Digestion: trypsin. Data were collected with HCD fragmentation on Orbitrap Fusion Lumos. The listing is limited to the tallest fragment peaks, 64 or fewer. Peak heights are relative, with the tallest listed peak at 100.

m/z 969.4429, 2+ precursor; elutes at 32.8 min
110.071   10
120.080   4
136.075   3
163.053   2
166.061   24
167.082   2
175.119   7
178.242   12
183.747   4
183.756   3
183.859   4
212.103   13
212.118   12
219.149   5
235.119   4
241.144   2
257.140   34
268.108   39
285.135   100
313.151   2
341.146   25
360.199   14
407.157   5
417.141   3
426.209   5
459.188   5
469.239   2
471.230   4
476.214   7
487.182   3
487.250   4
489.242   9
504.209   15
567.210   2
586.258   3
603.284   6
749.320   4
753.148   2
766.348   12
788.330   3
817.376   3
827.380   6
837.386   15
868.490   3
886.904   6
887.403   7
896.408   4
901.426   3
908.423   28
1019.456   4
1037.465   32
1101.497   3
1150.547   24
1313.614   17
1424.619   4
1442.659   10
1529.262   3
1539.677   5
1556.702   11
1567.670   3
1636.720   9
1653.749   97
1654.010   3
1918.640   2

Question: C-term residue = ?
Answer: Arginine, R.

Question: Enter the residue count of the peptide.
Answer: 16 residues.

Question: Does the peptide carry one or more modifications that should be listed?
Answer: No, there is none to report.

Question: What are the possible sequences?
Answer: FHPNEYIEAAYNEGQR
How sure: 99%

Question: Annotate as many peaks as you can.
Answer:
* 175.12 = y1
* 360.20 = y3
* 489.24 = y4
* 603.28 = y5
* 766.35 = y6
* 837.39 = y7
* 908.42 = y8
* 1037.47 = y9
* 1150.55 = y10
* 1313.61 = y11
* 1442.66 = y12
* 1556.70 = y13
* 1653.75 = y14
* 827.38 = y14 2+
* 285.14 = b2
* 788.33 = b6
* 901.43 = b7
* 1101.50 = b9
* 471.23 = y4-H2O
* 586.26 = y5-NH3
* 749.32 = y6-NH3
* 1019.46 = y9-H2O
* 1539.68 = y13-NH3
* 1636.72 = y14-NH3
* 886.90 = y15-H2O 2+
* 887.40 = y15-NH3 2+
* 257.14 = a2
* 212.10 = internal PN
* 235.12 = internal HP
* 341.15 = internal PNE
* 407.16 = internal NEY
* 504.21 = internal PNEY
* 110.07 = imm H
* 120.08 = imm F
* 136.08 = imm Y

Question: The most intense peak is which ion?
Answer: The peak at m/z 285.135 is the ion b2, which here means the first 2 residues (FH), charge 1+.

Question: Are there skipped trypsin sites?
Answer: Count: 0.

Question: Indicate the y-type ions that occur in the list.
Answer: y1, y3, y4, y5, y6, y7, y8, y9, y10, y11, y12, y13 and y14.